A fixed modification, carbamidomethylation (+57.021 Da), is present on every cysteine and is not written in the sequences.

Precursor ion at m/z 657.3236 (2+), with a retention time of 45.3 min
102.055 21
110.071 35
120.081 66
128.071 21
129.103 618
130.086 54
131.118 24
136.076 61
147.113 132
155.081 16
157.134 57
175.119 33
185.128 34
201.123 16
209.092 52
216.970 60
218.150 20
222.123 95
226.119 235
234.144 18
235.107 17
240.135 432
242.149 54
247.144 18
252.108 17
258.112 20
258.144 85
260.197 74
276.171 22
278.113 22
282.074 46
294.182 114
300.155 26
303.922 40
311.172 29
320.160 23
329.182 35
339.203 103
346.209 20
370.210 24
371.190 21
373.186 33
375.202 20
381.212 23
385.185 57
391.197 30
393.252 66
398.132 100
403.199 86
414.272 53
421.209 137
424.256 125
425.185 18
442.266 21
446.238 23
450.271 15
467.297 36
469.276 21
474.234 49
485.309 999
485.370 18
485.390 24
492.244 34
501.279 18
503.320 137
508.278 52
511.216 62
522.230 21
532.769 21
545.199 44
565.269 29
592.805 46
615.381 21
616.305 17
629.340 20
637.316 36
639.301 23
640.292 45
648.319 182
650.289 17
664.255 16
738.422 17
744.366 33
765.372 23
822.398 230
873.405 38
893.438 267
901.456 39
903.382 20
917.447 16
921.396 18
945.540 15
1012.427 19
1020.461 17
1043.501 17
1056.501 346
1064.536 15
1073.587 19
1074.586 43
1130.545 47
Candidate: EKYAGQEDVFK
Probability: 0.99
Next best: none found
Modified residues: none | Elemental formula: C59H88N14O20 | Calculated mass: 1312.6299 Da | Error: +2.1 ppm | Share of listed intensity explained: 46% | Bond coverage: 10 of 10 | Taxon: Mus musculus | Observed mass: 1312.633 Da | Order not shown by the fragments: none
Annotation:
147.113 y1
294.182 y2
393.252 y3
508.278 y4
637.316 y5
765.372 y6
822.398 y7
893.438 y8
1056.501 y9
592.805 y10^2+
258.144 b2
421.209 b3
492.244 b4
921.396 b8
1020.461 b9
129.103 y1-18
130.086 y1-17
276.171 y2-18
240.135 b2-18
403.199 b3-18
474.234 b4-18
903.382 b8-18
102.055 a1
648.319 parent-18^2+
120.081 imm(F)
136.076 imm(Y)

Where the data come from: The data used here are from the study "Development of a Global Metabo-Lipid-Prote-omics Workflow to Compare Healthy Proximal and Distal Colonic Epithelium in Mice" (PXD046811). The biological material was derived from Mus musculus. Sample conditions: genotype: wild type; health: healthy. Digestion was done with trypsin. Acquired on Q Exactive HF-X with HCD.